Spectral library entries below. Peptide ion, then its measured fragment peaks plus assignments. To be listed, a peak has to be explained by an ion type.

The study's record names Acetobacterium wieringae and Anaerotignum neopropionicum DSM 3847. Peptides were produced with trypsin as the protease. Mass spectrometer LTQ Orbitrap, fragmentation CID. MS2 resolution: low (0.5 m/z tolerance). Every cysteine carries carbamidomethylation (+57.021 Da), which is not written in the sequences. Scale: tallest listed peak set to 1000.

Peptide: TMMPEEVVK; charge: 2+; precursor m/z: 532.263
Mz: 205.14 y: 306 assignment: a2, Mz: 232.81 y: 270 assignment: b2, Mz: 364.22 y: 122 assignment: b3, Mz: 416.38 y: 227 assignment: y7²⁺, Mz: 443.16 y: 44 assignment: b4-H2O, Mz: 481.83 y: 48 assignment: y8²⁺
Mz: 523.32 y: 171 assignment: p-H2O²⁺, Mz: 700.39 y: 1000 assignment: y6, Mz: 831.45 y: 624 assignment: y7
ID confidence: 95%